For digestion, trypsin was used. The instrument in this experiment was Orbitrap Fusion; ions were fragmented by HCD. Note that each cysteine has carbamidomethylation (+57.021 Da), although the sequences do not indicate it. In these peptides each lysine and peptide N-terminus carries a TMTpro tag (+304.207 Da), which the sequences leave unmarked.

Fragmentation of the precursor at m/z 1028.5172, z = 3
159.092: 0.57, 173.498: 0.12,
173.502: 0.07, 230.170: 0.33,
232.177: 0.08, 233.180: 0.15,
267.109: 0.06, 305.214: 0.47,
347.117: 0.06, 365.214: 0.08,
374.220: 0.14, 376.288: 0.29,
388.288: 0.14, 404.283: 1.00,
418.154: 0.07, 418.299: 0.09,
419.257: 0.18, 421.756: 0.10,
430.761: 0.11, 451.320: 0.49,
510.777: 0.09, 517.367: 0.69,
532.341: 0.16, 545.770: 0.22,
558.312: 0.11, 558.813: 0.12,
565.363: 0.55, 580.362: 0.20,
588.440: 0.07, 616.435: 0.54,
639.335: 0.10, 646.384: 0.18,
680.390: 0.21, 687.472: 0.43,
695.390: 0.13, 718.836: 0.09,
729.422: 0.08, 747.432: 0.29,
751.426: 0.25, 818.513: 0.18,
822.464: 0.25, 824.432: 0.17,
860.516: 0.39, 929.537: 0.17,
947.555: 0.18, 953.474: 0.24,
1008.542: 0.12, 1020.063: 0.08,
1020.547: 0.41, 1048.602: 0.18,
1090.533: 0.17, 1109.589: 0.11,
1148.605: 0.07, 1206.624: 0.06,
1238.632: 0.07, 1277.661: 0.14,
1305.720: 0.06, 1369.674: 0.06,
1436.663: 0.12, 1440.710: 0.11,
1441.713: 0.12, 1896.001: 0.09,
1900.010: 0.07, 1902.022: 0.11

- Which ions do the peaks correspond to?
  immonium W (159.092); intact tag (305.214); int(CWA) (418.154); b1 (419.257); y1 (451.320); b2 (532.341); y6²⁺ (545.770); y2 (580.362); b3 (646.384); y3 (695.390); y10²⁺ (718.836); b4-H2O (729.422); b4 (747.432); y4 (824.432); b5 (860.516); y5 (953.474); b6 (1020.547); y6 (1090.533); b7 (1206.624); b8 (1277.661); y10 (1436.663)

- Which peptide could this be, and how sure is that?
  * NLNTLCWAIGSISGAMHEEDEK (high, 99%)

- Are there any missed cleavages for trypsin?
  None were missed.

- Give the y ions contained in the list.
  y1, y2, y3, y4, y5, y6 and y10.